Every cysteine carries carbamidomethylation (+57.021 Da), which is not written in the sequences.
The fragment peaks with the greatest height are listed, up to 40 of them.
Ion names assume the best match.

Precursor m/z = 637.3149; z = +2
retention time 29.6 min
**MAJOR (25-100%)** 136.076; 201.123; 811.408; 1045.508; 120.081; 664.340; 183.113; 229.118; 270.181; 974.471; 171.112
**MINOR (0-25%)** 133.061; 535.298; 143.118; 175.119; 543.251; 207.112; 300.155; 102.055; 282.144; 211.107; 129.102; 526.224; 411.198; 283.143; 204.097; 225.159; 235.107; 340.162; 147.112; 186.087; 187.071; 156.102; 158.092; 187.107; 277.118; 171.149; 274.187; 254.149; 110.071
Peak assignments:
  175.119 y1 +R
  274.187 y2 +V
  535.298 y4 +NF
  664.340 y5 +E
  811.408 y6 +F
  974.471 y7 +Y
  1045.508 y8 +A
  229.118 b2 +EV
  300.155 b3 +A
  158.092 y1-NH3
  211.107 b2-H2O
  282.144 b3-H2O
  102.055 a1
  201.123 a2
  143.118 int(VA-CO)
  171.112 int(VA)
  207.112 int(AY-CO)
  235.107 int(AY)
  277.118 int(FE)
  120.081 imm(F)
  136.076 imm(Y)
Rank 1: EVAYFENFVR
Match confidence: 99%
Other candidates: none
PTMs: none | Matched intensity: 75% | Bond coverage: 7 of 9 | Source protein: Glucose-6-phosphate isomerase (pgi, A3DBX9) | Location: 19-28 | Taxon: Acetivibrio thermocellus | Precursor neutral mass: 1272.615 Da | Residues whose order the peaks leave open: E1-V2, N7-F8

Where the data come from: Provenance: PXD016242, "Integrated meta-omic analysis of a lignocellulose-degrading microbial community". Sample conditions: organism: SEM1b microbial consortium (Ruminiclostridium thermocellum, Coprothermobacter proteolyticus, Methanothermobacter thermautotrophicus and others); material: cells from culture; medium: spruce cellulose medium; time: 18 h. The protease used was trypsin. Data were collected with HCD fragmentation on Q Exactive.